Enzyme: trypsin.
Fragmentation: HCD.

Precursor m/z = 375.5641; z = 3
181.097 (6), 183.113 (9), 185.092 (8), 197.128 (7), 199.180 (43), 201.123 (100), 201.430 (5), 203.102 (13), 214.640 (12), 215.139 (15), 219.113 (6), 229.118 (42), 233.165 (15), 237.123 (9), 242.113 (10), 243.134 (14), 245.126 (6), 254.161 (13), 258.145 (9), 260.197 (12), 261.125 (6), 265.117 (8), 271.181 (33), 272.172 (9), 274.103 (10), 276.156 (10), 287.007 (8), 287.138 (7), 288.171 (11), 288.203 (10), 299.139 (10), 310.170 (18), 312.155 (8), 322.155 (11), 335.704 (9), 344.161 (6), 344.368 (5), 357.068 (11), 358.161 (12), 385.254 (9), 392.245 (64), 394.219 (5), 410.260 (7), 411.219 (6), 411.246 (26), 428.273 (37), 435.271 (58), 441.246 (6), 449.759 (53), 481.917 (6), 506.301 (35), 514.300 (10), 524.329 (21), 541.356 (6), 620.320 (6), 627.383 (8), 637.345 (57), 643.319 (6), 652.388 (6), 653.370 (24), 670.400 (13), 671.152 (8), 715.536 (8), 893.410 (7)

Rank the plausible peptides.
LLDIEIPRR
Reliability: 0.99

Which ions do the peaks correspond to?
ion	m/z
y3	428.273
y3^2	214.640
y4	541.356
y4^2	271.181
y5	670.400
y5^2	335.704
y6^2	392.245
y7^2	449.759
y8^2	506.301
y3-H2O	410.260
y3-NH3	411.246
y4-NH3	524.329
y5-H2O	652.388
y5-NH3	653.370
y7-NH3^2	441.246
a2	199.180
internal-DIE	358.161

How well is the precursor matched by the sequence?
Theoretical m/z = 375.5644, thus error = -0.8 ppm.

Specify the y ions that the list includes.
y3, y4, y5, y6, y7 and y8.

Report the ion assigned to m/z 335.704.
The ion observed at m/z 335.704 is y5^2. It represents the last 5 residues (EIPRR), charge 2+.

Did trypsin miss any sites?
1 found, after R8.